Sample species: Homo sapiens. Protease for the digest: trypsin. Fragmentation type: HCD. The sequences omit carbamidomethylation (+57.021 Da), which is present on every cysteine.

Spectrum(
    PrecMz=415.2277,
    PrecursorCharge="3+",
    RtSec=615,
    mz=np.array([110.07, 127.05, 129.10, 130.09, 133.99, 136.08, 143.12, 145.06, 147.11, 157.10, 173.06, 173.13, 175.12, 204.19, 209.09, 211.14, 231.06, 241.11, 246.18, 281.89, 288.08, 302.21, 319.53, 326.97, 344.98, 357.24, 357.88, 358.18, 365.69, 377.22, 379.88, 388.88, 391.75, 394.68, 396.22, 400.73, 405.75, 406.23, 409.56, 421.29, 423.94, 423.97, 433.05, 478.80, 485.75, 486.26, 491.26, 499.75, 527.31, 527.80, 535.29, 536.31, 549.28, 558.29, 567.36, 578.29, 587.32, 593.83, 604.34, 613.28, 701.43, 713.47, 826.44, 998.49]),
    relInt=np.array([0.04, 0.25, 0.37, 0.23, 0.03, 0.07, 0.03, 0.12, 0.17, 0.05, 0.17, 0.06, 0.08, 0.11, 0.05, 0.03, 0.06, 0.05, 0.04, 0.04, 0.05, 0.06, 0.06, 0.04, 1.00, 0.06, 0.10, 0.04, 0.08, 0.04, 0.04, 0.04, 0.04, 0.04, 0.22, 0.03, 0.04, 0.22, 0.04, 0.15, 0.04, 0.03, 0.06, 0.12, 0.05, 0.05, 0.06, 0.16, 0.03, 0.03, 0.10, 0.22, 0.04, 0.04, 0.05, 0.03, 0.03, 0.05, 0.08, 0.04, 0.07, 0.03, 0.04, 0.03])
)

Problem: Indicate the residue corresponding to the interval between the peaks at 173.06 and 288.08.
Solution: Between the peaks lies a gap of 115.02, matching aspartate (D), for which the residue mass is 115.03.

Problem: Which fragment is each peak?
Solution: 129.10 -> y1-H2O, 130.09 -> y1-NH3, 145.06 -> a2, 147.11 -> y1, 173.06 -> b2, 246.18 -> y2, 288.08 -> b3, 319.53 -> y8³⁺, 357.24 -> y6²⁺, 357.88 -> y9³⁺, 394.68 -> b7²⁺, 396.22 -> y10³⁺, 421.29 -> y7²⁺, 478.80 -> y8²⁺, 499.75 -> b9²⁺, 527.31 -> y9-H2O²⁺, 527.80 -> y9-NH3²⁺, 536.31 -> y9²⁺, 549.28 -> b10²⁺, 593.83 -> y10²⁺, 713.47 -> y6, 998.49 -> b9

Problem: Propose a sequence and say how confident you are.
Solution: GDDDKTRPLVK
Conf.: 0.99